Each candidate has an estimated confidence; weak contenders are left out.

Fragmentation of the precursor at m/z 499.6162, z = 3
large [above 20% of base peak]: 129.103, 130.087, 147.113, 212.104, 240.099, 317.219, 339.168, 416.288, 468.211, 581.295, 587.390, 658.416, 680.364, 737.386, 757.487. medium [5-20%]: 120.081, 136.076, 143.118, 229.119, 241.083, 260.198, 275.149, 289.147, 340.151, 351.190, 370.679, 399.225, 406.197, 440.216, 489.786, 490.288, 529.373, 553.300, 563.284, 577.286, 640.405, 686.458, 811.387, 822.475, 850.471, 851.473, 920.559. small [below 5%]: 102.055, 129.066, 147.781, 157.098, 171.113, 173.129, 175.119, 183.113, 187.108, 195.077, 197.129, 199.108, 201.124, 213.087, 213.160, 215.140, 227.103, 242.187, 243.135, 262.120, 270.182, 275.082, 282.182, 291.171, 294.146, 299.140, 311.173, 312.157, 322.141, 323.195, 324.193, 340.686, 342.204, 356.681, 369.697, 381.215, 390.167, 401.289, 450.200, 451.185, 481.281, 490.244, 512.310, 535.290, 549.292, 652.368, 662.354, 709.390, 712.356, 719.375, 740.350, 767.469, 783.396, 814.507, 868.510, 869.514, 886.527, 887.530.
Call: [Acetyl]-E[Glu->pyro-Glu]SNILKITPSKDK (probable, 95%)
PTMs: acetylation on the N-terminus and cyclisation to pyroglutamate on E1
Theoretical neutral mass: 1495.8246 Da
Mass error: +1.4 ppm
Share of listed intensity explained: 34%
Order not fixed by the main ion series: E1-S2, N3-I4, T8-D12
Interpreted peaks:
b4: 468.211
b5: 581.295
y1: 147.113
y1-NH3: 130.087
y1-H2O: 129.103
a5: 553.300
a4: 440.216
b5-H2O: 563.284
b7: 822.475
b2: 241.083
int. ITPS: 399.225
b4-H2O: 450.200
a2: 213.087
b4-NH3: 451.185
b6: 709.390
y3-NH3²⁺: 187.108

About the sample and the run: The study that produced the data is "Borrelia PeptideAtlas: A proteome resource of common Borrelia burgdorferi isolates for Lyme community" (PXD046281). The sample under study is from Borreliella burgdorferi. Conditions of this sample: run type: fraction series; strain: B31-5A4; extract: total proteome, high pH reversed-phase fractionation; fraction: fraction 12.